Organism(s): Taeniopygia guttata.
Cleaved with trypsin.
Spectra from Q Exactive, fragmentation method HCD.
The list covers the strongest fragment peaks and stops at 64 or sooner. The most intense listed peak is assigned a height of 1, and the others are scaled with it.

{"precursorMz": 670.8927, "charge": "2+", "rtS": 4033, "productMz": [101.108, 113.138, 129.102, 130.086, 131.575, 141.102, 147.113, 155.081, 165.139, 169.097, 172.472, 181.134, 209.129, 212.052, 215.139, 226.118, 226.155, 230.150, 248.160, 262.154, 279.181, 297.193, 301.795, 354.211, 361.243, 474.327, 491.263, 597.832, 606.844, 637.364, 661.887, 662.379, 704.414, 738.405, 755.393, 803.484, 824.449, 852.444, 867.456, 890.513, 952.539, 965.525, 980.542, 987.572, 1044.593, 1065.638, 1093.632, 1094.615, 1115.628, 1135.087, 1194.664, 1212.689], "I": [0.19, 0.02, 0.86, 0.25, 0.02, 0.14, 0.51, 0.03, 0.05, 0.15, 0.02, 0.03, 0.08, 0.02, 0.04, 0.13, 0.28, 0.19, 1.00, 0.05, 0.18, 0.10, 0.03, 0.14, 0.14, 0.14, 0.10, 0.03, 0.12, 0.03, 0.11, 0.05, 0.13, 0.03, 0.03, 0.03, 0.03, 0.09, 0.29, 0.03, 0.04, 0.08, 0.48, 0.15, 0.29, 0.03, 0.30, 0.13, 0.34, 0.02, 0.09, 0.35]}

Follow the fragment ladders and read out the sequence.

Precursor neutral mass is 1339.771 Da (m/z 670.8927, charge state 2+).

Stepping through the y ions from the C-terminus, beginning from water plus a proton (19.018):
y1 147.113: +128.095 = K
y2 248.160: +101.047 = T
y3 361.243: +113.083 = L/I
y4 474.327: +113.084 = L/I
y6 704.414: +230.087 = a gap, perhaps E + T
y7 803.484: +99.070 = V
y8 890.513: +87.029 = S
y9 987.572: +97.059 = P
y10 1044.593: +57.021 = G
y11 1115.628: +71.035 = A
y12 1212.689: +97.061 = P
Remaining mass between the last y ion and MH+: 128.09 = K

Stepping through the b ions from the N-terminus, beginning from a proton (1.007):
b2 226.155: +225.148 = a gap, perhaps K + P
b3 297.193: +71.038 = A
b4 354.211: +57.018 = G
b? 637.364: +283.153 = a gap, not read here
b? 738.405: +101.041 = T
b? 867.456: +129.051 = E
b? 980.542: +113.086 = L/I
b? 1093.632: +113.090 = L/I
b? 1194.664: +101.032 = T
Gap between the last b ion and the whole peptide (MH+, less water): 128.10 = K

The matching sequence is KPAGPSVTELITK, which has a calculated mass of 1339.771 Da. These steps cannot tell L from I.

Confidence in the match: confident
Peaks accounted for: 101.108 = a1, 129.102 = y1-H2O, 130.086 = y1-NH3, 141.102 = internal PA-CO, 147.113 = y1, 155.081 = internal GP, 169.097 = internal PA, 209.129 = b2-NH3, 215.139 = internal IT, 226.118 = internal PAG, 226.155 = b2, 230.150 = y2-H2O, 248.160 = y2, 279.181 = b3-H2O, 297.193 = b3, 354.211 = b4, 361.243 = y3, 474.327 = y4, 597.832 = b12^2, 606.844 = y12^2, 637.364 = b7, 661.887 = precursor-H2O^2, 662.379 = precursor-NH3^2, 704.414 = y6, 738.405 = b8, 803.484 = y7, 867.456 = b9, 890.513 = y8, 952.539 = a10, 980.542 = b10, 987.572 = y9, 1044.593 = y10, 1093.632 = b11, 1115.628 = y11, 1194.664 = b12, 1212.689 = y12